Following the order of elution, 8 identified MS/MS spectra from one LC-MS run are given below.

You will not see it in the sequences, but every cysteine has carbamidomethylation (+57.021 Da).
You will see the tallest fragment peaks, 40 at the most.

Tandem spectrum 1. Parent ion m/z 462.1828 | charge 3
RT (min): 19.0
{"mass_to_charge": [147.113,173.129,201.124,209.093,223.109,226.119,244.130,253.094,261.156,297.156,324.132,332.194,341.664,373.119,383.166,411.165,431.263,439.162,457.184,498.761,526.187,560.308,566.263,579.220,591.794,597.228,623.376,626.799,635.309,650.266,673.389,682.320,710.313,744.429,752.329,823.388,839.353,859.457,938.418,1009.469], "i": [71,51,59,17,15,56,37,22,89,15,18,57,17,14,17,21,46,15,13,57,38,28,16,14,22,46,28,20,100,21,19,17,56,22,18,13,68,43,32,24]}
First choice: FGHDYDPDCMK, probability 0.90
Precursor error: +3.0 ppm | Intensity explained: 8% | Cleavages seen: 3 of 10 | Precursor neutral mass: 1383.527 Da
Fragment ions: 147.113 = y1 | 650.266 = y5 | 457.184 = b4
Another precursor seems to contribute: LSGEHDALEVANK (3+), giving 201.124 = b2 | 261.156 = y2 | 332.194 = y3 | 431.263 = y4 | 560.308 = y5 | 673.389 = y6 | 710.313 = b7 | 744.429 = y7 | 859.457 = y8

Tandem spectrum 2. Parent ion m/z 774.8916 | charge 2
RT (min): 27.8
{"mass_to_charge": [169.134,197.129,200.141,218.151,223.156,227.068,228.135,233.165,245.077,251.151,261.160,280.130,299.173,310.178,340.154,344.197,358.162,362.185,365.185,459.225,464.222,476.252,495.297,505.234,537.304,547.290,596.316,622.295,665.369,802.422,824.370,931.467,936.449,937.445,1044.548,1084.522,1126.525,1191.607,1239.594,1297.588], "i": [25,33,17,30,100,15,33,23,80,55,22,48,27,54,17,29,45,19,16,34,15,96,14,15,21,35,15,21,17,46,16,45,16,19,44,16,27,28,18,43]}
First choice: EDLFLEHQNIYK, probability 0.99
Precursor error: +4.3 ppm | Intensity explained: 38% | Cleavages seen: 9 of 11 | Precursor neutral mass: 1547.769 Da
Fragment ions: 310.178 = y2 | 537.304 = y4 | 665.369 = y5 | 802.422 = y6 | 931.467 = y7 | 1044.548 = y8 | 1191.607 = y9 | 596.316 = y9(2+) | 245.077 = b2 | 358.162 = b3 | 505.234 = b4 | 1126.525 = b9 | 1239.594 = b10 | 227.068 = b2-H2O | 340.154 = b3-H2O

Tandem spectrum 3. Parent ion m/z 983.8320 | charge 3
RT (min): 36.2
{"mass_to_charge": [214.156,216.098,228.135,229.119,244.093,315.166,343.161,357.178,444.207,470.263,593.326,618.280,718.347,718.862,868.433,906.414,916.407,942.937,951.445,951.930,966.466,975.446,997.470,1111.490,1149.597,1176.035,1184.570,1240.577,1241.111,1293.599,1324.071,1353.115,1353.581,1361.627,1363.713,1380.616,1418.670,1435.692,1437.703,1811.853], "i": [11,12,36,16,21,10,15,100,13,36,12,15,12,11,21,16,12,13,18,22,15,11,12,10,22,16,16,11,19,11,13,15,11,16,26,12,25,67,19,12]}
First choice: IDQIINVETINNFPNNIEHIDQNNK, probability 0.90
Precursor error: +3.8 ppm | Intensity explained: 43% | Cleavages seen: 8 of 24 | Precursor neutral mass: 2948.474 Da
Fragment ions: 618.280 = y5 | 868.433 = y7 | 997.470 = y8 | 1435.692 = y12 | 718.347 = y12(2+) | 1418.670 = y24(2+) | 229.119 = b2 | 357.178 = b3 | 470.263 = b4 | 343.161 = int(NVE) | 444.207 = int(NVET)

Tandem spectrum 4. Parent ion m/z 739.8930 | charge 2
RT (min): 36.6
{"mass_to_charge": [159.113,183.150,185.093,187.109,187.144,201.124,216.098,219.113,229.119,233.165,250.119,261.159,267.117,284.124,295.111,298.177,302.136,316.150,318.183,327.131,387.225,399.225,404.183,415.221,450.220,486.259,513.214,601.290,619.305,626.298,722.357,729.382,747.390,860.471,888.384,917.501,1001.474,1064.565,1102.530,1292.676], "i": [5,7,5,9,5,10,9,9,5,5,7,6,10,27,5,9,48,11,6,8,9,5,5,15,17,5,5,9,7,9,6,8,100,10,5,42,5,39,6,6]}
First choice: VSDLFGIPSITSDK, probability 0.99
Precursor error: +3.4 ppm | Intensity explained: 79% | Cleavages seen: 7 of 13 | Precursor neutral mass: 1477.771 Da
Fragment ions: 450.220 = y4 | 747.390 = y7 | 860.471 = y8 | 917.501 = y9 | 1064.565 = y10 | 1292.676 = y12 | 187.109 = b2 | 302.136 = b3 | 415.221 = b4 | 619.305 = b6 | 729.382 = y7-H2O | 284.124 = b3-H2O | 159.113 = a2 | 387.225 = a4 | 185.093 = int(PS) | 201.124 = int(SI) | 229.119 = int(DL) | 233.165 = int(LF-CO) | 261.159 = int(LF) | 298.177 = int(IPS) | 316.150 = int(SDL) | 318.183 = int(LFG) | 399.225 = int(PSIT) | 486.259 = int(PSITS)

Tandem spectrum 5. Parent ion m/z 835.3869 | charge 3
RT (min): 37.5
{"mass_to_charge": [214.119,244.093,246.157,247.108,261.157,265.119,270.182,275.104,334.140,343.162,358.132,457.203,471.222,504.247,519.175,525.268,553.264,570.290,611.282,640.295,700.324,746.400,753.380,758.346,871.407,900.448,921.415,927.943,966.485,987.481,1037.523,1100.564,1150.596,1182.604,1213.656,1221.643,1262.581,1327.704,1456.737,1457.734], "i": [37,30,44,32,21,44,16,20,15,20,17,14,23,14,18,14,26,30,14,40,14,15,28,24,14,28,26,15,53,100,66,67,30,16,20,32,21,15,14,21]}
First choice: EYEDIINDLHNNLYFSYDAR, probability 0.90
Precursor error: +3.9 ppm | Intensity explained: 23% | Cleavages seen: 8 of 19 | Precursor neutral mass: 2503.139 Da
Fragment ions: 246.157 = y2 | 611.282 = y5 | 758.346 = y6 | 921.415 = y7 | 1262.581 = y10 | 700.324 = y11(2+) | 871.407 = y14(2+) | 927.943 = y15(2+) | 275.104 = b2-H2O | 519.175 = b4-H2O | 265.119 = a2
Another precursor seems to contribute: VNENLISFLSYENK (2+), giving 214.119 = b2 | 261.157 = y2 | 343.162 = b3 | 457.203 = b4 | 553.264 = y4 | 570.290 = b5 | 640.295 = y5 | 753.380 = y6 | 900.448 = y7 | 987.481 = y8 | 1100.564 = y9 | 1213.656 = y10 | 1456.737 = y12

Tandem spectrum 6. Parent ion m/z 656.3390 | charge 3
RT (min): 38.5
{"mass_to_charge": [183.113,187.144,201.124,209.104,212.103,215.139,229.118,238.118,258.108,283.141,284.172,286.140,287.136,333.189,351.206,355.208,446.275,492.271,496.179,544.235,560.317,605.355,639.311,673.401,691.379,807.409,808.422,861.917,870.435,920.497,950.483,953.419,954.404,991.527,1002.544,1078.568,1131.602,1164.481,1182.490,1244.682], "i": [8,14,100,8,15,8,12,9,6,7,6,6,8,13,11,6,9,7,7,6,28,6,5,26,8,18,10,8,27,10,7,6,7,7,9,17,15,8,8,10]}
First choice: DLGNGEHLEDTILNITGR, probability 0.90
Precursor error: +9.9 ppm | Intensity explained: 51% | Cleavages seen: 9 of 17 | Precursor neutral mass: 1965.995 Da
Fragment ions: 333.189 = y3 | 446.275 = y4 | 560.317 = y5 | 673.401 = y6 | 1131.602 = y10 | 1244.682 = y11 | 691.379 = y12(2+) | 229.118 = b2 | 286.140 = b3 | 1164.481 = b11-NH3 | 201.124 = a2 | 187.144 = int(TI-CO) | 215.139 = int(TI)

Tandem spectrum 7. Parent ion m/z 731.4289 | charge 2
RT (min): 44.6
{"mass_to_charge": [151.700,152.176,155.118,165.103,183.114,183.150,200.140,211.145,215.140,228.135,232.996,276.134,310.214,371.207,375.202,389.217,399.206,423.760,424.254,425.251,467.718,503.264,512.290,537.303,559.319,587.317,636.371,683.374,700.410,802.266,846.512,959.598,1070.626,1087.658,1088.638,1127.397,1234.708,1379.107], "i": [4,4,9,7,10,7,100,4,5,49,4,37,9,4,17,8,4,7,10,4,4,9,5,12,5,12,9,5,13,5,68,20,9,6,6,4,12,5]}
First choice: NIFQIPLVNYIK, probability 0.99
Precursor error: +2.8 ppm | Intensity explained: 81% | Cleavages seen: 6 of 11 | Precursor neutral mass: 1460.843 Da
Fragment ions: 537.303 = y4 | 636.371 = y5 | 846.512 = y7 | 423.760 = y7(2+) | 959.598 = y8 | 1087.658 = y9 | 1234.708 = y10 | 228.135 = b2 | 375.202 = b3 | 503.264 = b4 | 1070.626 = y9-NH3 | 200.140 = a2 | 183.150 = int(IP-CO) | 211.145 = int(IP) | 276.134 = int(FQ) | 310.214 = int(PLV) | 389.217 = int(IFQ) | 424.254 = int(PLVN) | 587.317 = int(PLVNY) | 700.410 = int(PLVNYI)

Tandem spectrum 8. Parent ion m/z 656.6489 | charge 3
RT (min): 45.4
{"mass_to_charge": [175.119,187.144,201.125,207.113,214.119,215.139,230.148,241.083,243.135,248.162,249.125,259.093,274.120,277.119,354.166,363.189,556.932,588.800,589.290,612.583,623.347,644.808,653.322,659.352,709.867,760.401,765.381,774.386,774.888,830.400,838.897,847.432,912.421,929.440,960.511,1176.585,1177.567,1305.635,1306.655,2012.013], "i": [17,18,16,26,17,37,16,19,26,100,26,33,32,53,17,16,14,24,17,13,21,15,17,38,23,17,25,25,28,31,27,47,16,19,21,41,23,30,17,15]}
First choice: GSFEELESELSHFLDTK, probability 0.99
Precursor error: +4.5 ppm | Intensity explained: 76% | Cleavages seen: 12 of 16 | Precursor neutral mass: 1966.925 Da
Fragment ions: 248.162 = y2 | 363.189 = y3 | 623.347 = y5 | 760.401 = y6 | 847.432 = y7 | 960.511 = y8 | 1176.585 = y10 | 588.800 = y10(2+) | 1305.635 = y11 | 653.322 = y11(2+) | 709.867 = y12(2+) | 774.386 = y13(2+) | 838.897 = y14(2+) | 912.421 = y15(2+) | 230.148 = y2-H2O | 830.400 = y7-NH3 | 644.808 = y11-NH3(2+) | 765.381 = y13-H2O(2+) | 274.120 = b3-H2O | 201.125 = int(LS) | 215.139 = int(EL-CO) | 241.083 = int(EE-H2O) | 243.135 = int(EL) | 249.125 = int(FE-CO) | 259.093 = int(EE) | 277.119 = int(FE) | 774.888 = y13(2+)+i

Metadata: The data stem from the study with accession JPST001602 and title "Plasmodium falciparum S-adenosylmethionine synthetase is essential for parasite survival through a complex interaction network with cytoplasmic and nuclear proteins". Experimental condition: organism: Plasmodium falciparum; strain: NF54; extract: streptavidin pull-down of biotinylated proteins; method: nanoLC-MS/MS Orbitrap Exploris 480 DDA positive mode. Digestion protease: trypsin. Fragmentation used: HCD.